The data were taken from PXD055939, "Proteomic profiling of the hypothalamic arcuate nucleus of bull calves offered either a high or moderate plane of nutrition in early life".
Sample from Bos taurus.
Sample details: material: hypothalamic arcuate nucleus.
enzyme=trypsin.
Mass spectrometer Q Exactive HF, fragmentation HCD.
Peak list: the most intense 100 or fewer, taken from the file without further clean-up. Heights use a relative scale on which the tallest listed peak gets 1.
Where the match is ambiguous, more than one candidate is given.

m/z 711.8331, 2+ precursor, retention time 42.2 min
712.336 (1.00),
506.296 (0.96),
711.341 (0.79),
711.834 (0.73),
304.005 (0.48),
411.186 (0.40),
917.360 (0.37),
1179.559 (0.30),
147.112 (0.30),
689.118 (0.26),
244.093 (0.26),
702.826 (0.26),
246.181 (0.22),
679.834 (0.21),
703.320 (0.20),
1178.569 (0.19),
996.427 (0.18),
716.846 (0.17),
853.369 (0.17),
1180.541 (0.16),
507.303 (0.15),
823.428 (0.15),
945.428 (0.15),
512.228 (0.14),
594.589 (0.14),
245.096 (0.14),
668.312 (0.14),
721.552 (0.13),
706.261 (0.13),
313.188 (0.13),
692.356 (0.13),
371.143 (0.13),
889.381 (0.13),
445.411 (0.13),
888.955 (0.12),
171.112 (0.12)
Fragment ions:
precursor++ iso1	712.336
y4	506.296
precursor++	711.834
b9	917.360
y1	147.112
precursor-H2O++	702.826
y2	246.181
precursor-CH4SO++	679.834
y11	1178.569
b9-CH4SO	853.369
y4 iso1	507.303
y6	692.356
Proposed peptides:
1) PM(+15.99)DSNGLADPYVK: leaning, 70%
2) P(+15.99)MDSNGLADPYVK: doubtful, 10%
Observed mass: 1421.652 Da